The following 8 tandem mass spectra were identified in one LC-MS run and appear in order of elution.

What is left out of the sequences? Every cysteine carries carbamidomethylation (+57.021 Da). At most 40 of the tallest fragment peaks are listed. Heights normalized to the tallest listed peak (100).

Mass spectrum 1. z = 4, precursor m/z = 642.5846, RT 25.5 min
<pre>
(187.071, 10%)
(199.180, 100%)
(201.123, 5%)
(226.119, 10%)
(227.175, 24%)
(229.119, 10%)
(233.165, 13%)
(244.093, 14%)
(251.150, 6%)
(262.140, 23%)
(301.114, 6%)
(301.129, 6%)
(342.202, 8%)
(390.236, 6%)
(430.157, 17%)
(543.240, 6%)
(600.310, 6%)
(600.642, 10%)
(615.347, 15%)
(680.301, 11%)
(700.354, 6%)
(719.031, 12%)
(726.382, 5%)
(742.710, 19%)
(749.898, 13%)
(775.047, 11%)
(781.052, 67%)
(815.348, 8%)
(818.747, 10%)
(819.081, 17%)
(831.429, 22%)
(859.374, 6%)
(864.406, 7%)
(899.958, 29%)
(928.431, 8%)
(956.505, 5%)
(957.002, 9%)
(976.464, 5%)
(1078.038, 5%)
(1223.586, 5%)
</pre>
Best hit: IIDAGGEIHYSSPVDRIEPQKDK
Confidence in the match: very high
Explained intensity: 82%
Source protein: Amine oxidase (Cthe_2149, A3DHC3)
Order not fixed by the main ion series: G5-E7, S11-E18, P19-Q20, D22-K23
Peak identities: 187.071: internal DA | 199.180: a2 | 201.123: internal ID-CO | 226.119: internal PQ | 227.175: b2 | 229.119: internal ID | 244.093: internal DAG | 251.150: internal IH | 262.140: y2 | 301.114: internal DAGG | 301.129: internal HY | 342.202: b3 | 390.236: y3 | 600.310: y15^3+ | 600.642: y15^3+ iso1 | 615.347: y5 | 719.031: y19^3+ | 726.382: y6-H2O | 742.710: y20^3+ | 749.898: y13^2+ | 781.052: y21^3+ | 818.747: y22^3+ | 819.081: y22^3+ iso1 | 831.429: y14^2+ | 899.958: y15^2+ | 956.505: y16^2+ | 957.002: y16^2+ iso1 | 1078.038: y19^2+

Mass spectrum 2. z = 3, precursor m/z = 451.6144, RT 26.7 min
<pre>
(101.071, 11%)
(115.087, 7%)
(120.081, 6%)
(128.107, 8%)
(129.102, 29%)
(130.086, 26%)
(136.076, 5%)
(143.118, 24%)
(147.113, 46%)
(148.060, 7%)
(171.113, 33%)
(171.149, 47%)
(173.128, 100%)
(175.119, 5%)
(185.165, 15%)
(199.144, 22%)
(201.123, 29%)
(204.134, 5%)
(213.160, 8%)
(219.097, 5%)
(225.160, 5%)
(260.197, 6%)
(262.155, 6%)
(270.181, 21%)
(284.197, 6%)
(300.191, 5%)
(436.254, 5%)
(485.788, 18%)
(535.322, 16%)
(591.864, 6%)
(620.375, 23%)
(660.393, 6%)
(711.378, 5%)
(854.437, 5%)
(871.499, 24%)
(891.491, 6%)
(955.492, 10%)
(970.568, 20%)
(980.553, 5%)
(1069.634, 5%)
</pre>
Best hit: IGLVVGTRPEAIK
Confidence in the match: very high
Explained intensity: 62%
Source protein: UDP-N-acetylglucosamine 2-epimerase (non-hydrolyzing) (COPRO5265_0718, B5Y8G9)
Order not fixed by the main ion series: G6-A11
Peak identities: 129.102: y1-H2O | 130.086: y1-NH3 | 143.118: a2 | 147.113: y1 | 171.113: b2 | 171.149: internal VV-CO | 185.165: internal LV-CO | 199.144: internal VV | 213.160: internal LV | 260.197: y2 | 270.181: internal GLV | 284.197: b3 | 436.254: y8^2+ | 485.788: y9^2+ | 535.322: y10^2+ | 591.864: y11^2+ | 620.375: y12^2+ | 871.499: y8 | 970.568: y9 | 1069.634: y10

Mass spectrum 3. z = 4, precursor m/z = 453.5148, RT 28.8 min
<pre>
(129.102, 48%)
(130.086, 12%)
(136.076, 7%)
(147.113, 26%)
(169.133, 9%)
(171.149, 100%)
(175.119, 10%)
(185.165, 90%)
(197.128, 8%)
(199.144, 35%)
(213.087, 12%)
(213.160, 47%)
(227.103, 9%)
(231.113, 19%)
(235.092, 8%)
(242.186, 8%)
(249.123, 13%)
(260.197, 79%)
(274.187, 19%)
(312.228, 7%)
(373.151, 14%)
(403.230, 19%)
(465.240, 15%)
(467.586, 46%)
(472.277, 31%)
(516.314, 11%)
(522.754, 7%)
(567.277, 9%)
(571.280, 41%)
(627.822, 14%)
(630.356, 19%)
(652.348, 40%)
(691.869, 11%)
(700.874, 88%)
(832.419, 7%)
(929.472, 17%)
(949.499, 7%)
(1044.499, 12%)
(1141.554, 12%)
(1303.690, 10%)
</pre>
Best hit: VVIVPPEKDSFKPDLK
Confidence in the match: very high
Explained intensity: 74%
Source protein: Aminotransferase (Cthe_0580, A3DCY7)
Order not fixed by the main ion series: P6-K8, D9-K12, P13-D14
Peak identities: 129.102: y1-H2O | 130.086: y1-NH3 | 147.113: y1 | 169.133: internal VP-CO | 171.149: a2 | 185.165: internal VI-CO | 197.128: internal VP | 199.144: b2 | 213.087: internal PD | 213.160: internal VI | 227.103: internal PE | 242.186: y2-H2O | 260.197: y2 | 312.228: b3 | 467.586: y12^3+ | 472.277: y4 | 567.277: internal PPEKD | 652.348: y11^2+ | 691.869: y12-H2O^2+ | 700.874: y12^2+ | 949.499: y8 | 1303.690: y11

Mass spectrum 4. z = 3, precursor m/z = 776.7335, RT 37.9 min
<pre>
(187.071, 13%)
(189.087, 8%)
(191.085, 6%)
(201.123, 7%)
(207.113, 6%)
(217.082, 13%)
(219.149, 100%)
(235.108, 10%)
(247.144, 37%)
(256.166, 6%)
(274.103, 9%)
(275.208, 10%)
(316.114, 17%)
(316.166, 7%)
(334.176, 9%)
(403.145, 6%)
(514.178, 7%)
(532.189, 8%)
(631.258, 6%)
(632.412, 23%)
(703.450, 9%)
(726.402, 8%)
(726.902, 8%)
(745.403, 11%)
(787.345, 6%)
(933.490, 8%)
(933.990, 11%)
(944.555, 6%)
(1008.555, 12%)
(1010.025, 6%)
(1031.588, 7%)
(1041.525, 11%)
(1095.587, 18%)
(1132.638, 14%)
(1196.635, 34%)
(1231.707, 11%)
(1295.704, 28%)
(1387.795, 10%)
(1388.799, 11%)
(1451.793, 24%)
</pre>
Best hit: VFSEGEEVGVVTSGTM[+15.9949]APFLKK
Confidence in the match: very high
Explained intensity: 91%
Source protein: Aminomethyltransferase (gcvT, B5Y9D5)
Order not fixed by the main ion series: V1-F2, G5-V8, G9-V10, G14-M16, P18-L20
Peak identities: 187.071: internal EG | 189.087: internal TS | 201.123: internal VT | 207.113: internal FS-CO | 217.082: internal SE | 219.149: a2 | 235.108: internal FS | 247.144: b2 | 256.166: internal VGV | 274.103: internal SEG | 275.208: y2 | 316.114: internal EGE | 316.166: b3-H2O | 334.176: b3 | 403.145: internal SEGE | 632.412: y5 | 703.450: y6 | 726.402: y14^2+ | 726.902: y14^2+ iso1 | 933.490: y18^2+ | 933.990: y18^2+ iso1 | 944.555: y9-CH4SO | 1008.555: y9 | 1031.588: y10-CH4SO | 1041.525: y20^2+ | 1095.587: y10 | 1132.638: y11-CH4SO | 1196.635: y11 | 1231.707: y12-CH4SO | 1295.704: y12 | 1387.795: y14-CH4SO | 1388.799: y14-CH4SO iso1 | 1451.793: y14

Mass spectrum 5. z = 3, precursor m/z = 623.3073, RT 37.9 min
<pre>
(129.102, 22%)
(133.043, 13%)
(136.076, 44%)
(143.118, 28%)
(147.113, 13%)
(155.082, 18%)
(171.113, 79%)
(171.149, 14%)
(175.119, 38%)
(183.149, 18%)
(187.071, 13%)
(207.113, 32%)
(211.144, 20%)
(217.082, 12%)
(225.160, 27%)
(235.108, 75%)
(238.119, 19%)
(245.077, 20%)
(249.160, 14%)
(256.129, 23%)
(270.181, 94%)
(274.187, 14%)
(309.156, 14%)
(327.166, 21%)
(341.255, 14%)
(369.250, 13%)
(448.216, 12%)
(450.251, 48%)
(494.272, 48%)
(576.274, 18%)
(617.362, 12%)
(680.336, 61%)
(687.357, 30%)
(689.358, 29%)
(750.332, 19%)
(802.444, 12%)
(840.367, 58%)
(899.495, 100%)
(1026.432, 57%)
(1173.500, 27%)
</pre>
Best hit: VAVVPGTAFGECGEGYVR
Confidence in the match: very high
Explained intensity: 64%
Source protein: Aminotransferase (Cthe_0363, A3DCC2)
Order not fixed by the main ion series: V1-A2, P5-A8, G13-E14, G15-Y16
Peak identities: 133.043: Imm-C(cam) | 136.076: Imm-Y | 143.118: a2 | 155.082: internal PG | 171.113: b2 | 175.119: y1 | 187.071: internal GE | 238.119: internal PGT-H2O | 256.129: internal PGT | 270.181: b3 | 274.187: y2 | 327.166: internal PGTA | 341.255: a4 | 369.250: b4 | 494.272: y4 | 680.336: y6 | 750.332: y14^2+ | 840.367: y7 | 899.495: b10 | 1026.432: y9 | 1173.500: y10

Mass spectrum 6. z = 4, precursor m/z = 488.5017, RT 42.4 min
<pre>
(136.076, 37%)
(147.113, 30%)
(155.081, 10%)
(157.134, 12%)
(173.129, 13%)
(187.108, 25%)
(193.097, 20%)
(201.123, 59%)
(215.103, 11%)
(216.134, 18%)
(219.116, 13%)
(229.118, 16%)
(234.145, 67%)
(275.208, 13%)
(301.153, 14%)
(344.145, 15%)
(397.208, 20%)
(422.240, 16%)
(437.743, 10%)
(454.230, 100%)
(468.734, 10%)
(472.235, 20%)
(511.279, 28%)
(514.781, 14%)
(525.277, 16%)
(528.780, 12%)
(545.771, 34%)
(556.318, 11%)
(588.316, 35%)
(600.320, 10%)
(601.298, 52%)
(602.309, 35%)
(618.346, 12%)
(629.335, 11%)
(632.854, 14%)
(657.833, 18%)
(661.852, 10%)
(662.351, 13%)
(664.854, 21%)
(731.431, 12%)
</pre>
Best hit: ERDKIM[+15.9949]IFPGFFGYSK
Confidence in the match: high
Explained intensity: 44%
Source protein: Aspartokinase (Cthe_1375, A3DF78)
Order not fixed by the main ion series: E1-F8, P9-G10
Peak identities: 136.076: Imm-Y | 147.113: y1 | 155.081: internal PG | 216.134: y2-H2O | 234.145: y2 | 301.153: y5^2+ | 397.208: y3 | 454.230: y4 | 525.277: b8^2+ | 601.298: y5 | 602.309: b10^2+

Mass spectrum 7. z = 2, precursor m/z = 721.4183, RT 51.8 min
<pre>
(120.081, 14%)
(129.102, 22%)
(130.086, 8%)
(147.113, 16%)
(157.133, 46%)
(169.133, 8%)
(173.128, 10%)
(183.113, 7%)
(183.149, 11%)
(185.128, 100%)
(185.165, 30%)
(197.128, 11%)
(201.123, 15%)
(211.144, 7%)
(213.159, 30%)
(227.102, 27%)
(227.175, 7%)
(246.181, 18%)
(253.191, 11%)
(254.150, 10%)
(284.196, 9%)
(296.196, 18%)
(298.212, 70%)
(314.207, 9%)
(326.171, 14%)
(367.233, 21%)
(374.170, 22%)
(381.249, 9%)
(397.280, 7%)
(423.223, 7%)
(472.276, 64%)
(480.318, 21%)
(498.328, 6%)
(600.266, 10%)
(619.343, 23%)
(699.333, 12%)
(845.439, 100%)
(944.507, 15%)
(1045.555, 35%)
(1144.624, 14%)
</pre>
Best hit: ALLVTVPEFPEVK
Confidence in the match: very high
Explained intensity: 91%
Source protein: Iron-containing alcohol dehydrogenase (Cthe_0394, A3DCF3)
Order not fixed by the main ion series: A1-L2, P7-E8, P10-E11
Peak identities: 120.081: Imm-F | 129.102: y1-H2O | 130.086: y1-NH3 | 147.113: y1 | 157.133: a2 | 169.133: internal VP-CO | 173.128: internal VT-CO | 183.113: internal VT-H2O | 185.128: b2 | 185.165: internal LV-CO | 197.128: internal VP | 201.123: internal VT | 213.159: internal LV | 227.102: internal PE | 227.175: internal LL | 246.181: y2 | 296.196: internal LVT-H2O | 298.212: b3 | 314.207: internal LVT | 326.171: internal VPE | 374.170: internal PEF | 397.280: b4 | 423.223: y7^2+ | 472.276: y4 | 480.318: b5-H2O | 498.328: b5 | 600.266: internal PEFPE | 619.343: y5 | 699.333: internal PEFPEV | 845.439: y7 | 944.507: y8 | 1045.555: y9 | 1144.624: y10

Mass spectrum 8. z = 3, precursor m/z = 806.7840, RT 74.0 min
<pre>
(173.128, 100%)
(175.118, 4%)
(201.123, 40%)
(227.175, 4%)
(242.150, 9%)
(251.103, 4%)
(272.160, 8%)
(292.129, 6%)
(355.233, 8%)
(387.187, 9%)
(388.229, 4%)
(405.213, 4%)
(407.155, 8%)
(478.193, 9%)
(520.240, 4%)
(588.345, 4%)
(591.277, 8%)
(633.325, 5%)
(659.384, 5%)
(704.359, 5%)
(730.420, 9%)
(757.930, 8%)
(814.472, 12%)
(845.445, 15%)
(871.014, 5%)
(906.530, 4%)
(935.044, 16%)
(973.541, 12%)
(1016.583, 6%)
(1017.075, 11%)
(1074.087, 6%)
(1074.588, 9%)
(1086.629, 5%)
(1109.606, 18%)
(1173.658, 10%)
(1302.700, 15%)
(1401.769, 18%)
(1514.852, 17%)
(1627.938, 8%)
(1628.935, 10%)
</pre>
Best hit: SIADYGAIIIVESLKDAATVVNR
Confidence in the match: very high
Explained intensity: 90%
Source protein: Histidinol dehydrogenase (hisD, A3DJF1)
Order not fixed by the main ion series: S1-I2, T19-V20, V21-N22
Peak identities: 173.128: a2 | 175.118: y1 | 201.123: b2 | 227.175: internal II | 242.150: internal GAI | 272.160: b3 | 292.129: internal YGA | 355.233: internal GAII | 387.187: b4 | 388.229: y3 | 405.213: internal YGAI | 407.155: internal ADYG | 588.345: y5 | 659.384: y6 | 730.420: y7 | 757.930: y14^2+ | 814.472: y15^2+ | 845.445: y8 | 871.014: y16^2+ | 906.530: y17^2+ | 935.044: y18^2+ | 973.541: y9 | 1016.583: y19^2+ | 1074.087: y20^2+ | 1074.588: y20^2+ iso1 | 1086.629: y10 | 1109.606: y21^2+ | 1173.658: y11 | 1302.700: y12 | 1401.769: y13 | 1514.852: y14 | 1627.938: y15 | 1628.935: y15 iso1

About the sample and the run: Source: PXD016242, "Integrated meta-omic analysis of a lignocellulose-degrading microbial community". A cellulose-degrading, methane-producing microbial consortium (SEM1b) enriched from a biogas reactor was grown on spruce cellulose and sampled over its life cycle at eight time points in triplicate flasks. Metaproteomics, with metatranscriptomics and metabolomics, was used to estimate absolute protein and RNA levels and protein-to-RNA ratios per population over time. Conditions of this sample: organism: SEM1b microbial consortium (Ruminiclostridium thermocellum, Coprothermobacter proteolyticus, Methanothermobacter thermautotrophicus and others); material: cells from culture; medium: spruce cellulose medium; time: 23 h. Proteins were proteolysed with trypsin. Tandem mass spectra were obtained on Q Exactive by means of HCD fragmentation.